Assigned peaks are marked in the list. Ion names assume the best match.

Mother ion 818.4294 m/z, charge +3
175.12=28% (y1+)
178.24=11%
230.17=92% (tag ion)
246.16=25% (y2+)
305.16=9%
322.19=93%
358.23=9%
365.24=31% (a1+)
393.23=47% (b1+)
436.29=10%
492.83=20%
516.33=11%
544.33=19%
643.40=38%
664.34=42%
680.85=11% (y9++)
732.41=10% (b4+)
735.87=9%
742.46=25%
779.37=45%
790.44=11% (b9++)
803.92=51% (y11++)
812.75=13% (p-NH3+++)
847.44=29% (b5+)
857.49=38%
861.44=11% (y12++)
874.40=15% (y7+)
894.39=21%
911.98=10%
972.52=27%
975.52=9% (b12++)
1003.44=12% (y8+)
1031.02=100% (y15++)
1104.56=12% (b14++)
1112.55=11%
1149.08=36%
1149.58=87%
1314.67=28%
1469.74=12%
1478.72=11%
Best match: [TMT6plex]-YPLEDFVK[TMT6plex]ENQQEEAR - very high, 99%
Modified residues: a TMT 6/10/11-plex tag on the N-terminus and a TMT 6/10/11-plex tag on K8 | Chemical formula: C103[13C]8H171N25[15N]2O35 | Calculated monoisotopic mass: 2452.2640 Da | Intensity explained: 45% | Bonds covered: 9 of 15 | Organism: Felis catus

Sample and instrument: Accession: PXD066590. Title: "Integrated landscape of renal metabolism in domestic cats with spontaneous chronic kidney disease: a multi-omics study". Sample source (organism): Felis catus. The sample: material: kidney cortex. The protease here was trypsin. Instrument | Orbitrap Fusion Lumos.